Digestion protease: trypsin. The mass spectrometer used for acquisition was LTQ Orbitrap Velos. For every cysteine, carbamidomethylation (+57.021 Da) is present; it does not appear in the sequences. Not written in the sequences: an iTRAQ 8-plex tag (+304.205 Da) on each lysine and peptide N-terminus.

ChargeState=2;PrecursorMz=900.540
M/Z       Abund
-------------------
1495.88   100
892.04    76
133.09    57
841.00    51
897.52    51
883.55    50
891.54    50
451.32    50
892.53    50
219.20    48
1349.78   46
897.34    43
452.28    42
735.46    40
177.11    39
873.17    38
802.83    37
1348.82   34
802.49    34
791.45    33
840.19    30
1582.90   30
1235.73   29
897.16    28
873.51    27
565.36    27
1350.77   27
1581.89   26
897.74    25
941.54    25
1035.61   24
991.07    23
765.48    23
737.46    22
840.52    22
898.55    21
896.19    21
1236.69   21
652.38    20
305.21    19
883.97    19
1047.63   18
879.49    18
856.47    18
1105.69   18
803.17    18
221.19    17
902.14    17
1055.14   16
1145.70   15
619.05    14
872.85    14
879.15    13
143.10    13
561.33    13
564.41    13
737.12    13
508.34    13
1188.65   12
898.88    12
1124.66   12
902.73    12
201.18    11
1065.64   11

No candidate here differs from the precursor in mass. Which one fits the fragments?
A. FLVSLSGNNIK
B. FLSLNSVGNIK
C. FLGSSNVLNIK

The answer is B, FLSLNSVGNIK. Matches (b and y ions) = 8 for A, 12 for B and 8 for C.

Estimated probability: 0.99
Explained peaks: 305.21 is cleaved tag; 451.32 is y(1); 452.28 is b(1); 564.41 is y(2); 565.36 is b(2); 735.46 is y(4); 765.48 is b(4); 891.54 is prec-H2O++; 892.04 is prec-NH3++; 1035.61 is y(7); 1047.63 is b(7)-H2O; 1065.64 is b(7); 1235.73 is y(9); 1236.69 is b(9); 1348.82 is y(10); 1349.78 is b(10)